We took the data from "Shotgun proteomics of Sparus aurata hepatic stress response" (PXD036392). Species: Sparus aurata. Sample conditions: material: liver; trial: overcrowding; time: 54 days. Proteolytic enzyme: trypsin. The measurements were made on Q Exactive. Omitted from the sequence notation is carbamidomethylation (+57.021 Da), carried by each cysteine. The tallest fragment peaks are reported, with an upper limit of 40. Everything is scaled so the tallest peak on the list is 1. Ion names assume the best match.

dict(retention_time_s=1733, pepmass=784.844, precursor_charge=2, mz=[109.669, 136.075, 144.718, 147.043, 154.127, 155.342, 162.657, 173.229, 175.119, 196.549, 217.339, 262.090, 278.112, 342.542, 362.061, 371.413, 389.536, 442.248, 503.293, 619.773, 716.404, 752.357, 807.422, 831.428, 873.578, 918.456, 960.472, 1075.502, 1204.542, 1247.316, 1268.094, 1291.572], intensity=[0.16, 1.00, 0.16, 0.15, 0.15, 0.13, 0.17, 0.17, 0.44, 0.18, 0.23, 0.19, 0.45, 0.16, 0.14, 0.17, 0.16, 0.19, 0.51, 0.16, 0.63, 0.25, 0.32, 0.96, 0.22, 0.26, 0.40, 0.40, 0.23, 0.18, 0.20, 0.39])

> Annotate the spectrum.
136.075 imm. Y; 175.119 y1+; 278.112 b2+; 503.293 y4+; 716.404 y6+; 831.428 y7+; 960.472 y8+; 1075.502 y9+; 1204.542 y10+; 1291.572 y11+

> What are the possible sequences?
{"YNSEDEDNVTQVR": "99%"}

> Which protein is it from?
Catalase (CAT, A0A671V6X8), residues 421 to 433.

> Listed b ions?
b2.